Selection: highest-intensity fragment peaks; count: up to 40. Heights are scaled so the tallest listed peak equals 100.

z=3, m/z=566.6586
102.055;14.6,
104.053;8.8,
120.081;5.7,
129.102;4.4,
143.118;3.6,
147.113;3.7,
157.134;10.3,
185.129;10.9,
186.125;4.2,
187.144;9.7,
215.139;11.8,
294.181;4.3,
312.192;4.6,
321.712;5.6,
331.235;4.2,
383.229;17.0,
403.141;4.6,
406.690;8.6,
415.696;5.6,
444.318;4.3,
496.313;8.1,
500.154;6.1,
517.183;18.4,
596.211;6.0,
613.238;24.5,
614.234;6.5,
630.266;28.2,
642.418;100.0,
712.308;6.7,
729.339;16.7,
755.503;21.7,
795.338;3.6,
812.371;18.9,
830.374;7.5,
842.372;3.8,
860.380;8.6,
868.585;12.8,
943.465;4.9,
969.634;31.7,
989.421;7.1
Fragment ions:
147.113: y1 +K
331.235: y3 +AL
444.318: y4 +L
642.418: y6 +PT
321.712: y6 2+
755.503: y7 +I
868.585: y8 +L
969.634: y9 +T
403.141: b4
517.183: b5 +N
630.266: b6 +L
729.339: b7 +V
830.374: b8 +T
943.465: b9 +L
129.102: y1-H2O
500.154: b5-NH3
613.238: b6-NH3
712.308: b7-NH3
812.371: b8-H2O
157.134: int LA-CO
185.129: int LA
187.144: int TL-CO
215.139: int TL
294.181: int IPT-H2O
312.192: int IPT
383.229: int PTLA
496.313: int PTLAL
Candidate: C(cam)GNANLVTLIPTLALK
Estimated confidence: 99%
Other possibilities: n/a
Modifications: carbamidomethylation on C1
Chemical formula: C75H132N20O22S
Calculated monoisotopic mass: 1696.9546 Da
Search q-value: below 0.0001
Measured neutral mass: 1696.954 Da

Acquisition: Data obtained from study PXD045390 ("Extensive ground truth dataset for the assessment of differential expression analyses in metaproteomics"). The sample was digested using trypsin. Precursors were fragmented using HCD; instrument: Orbitrap Exploris 480.